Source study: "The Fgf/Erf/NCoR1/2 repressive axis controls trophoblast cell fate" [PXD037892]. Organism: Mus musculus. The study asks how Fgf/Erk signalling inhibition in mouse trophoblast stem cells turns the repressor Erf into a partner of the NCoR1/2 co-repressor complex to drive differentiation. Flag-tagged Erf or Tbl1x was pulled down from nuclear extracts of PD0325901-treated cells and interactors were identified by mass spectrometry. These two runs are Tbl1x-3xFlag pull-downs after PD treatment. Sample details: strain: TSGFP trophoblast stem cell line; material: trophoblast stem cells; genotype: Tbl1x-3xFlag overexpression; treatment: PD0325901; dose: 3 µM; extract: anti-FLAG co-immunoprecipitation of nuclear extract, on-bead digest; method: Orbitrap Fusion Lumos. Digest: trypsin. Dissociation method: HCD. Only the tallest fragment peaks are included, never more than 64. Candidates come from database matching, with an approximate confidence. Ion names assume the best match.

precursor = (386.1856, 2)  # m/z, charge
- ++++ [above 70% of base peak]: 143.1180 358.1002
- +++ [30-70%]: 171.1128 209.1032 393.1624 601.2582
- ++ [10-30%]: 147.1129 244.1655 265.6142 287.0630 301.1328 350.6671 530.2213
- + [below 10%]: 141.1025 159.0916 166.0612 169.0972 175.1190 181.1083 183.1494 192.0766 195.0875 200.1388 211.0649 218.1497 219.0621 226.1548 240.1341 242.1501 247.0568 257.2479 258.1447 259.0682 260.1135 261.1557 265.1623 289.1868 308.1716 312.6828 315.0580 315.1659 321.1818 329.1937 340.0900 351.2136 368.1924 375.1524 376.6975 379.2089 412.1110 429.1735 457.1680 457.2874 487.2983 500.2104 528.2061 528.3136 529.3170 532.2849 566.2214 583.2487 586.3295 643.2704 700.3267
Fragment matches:
147.1129	y1 +K
244.1655	y2 +P
393.1624	y3 +C(mmts)
530.2213	y4 +H
265.6142	y4++
601.2582	y5 +A
301.1328	y5++
700.3267	y6 +V
350.6671	y6++
171.1128	b2 +AV
242.1501	b3 +A
379.2089	b4 +H
528.2061	b5 +C(mmts)
226.1548	y2-H2O
375.1524	y3-H2O
143.1180	a2
351.2136	a4
500.2104	a5
181.1083	int AH-CO
209.1032	int AH
219.0621	int C(mmts)P-CO
247.0568	int C(mmts)P
259.0682	int HC(mmts)-CO
287.0630	int HC(mmts)
308.1716	int VAH
358.1002	int AHC(mmts)
457.1680	int VAHC(mmts)
Candidate: AVAHC(mmts)PK
Certainty: 99%
Other contenders: none close
Error: -0.1 ppm | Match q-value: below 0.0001 | Neutral mass: 770.357 Da | Order not fixed by the main ion series: none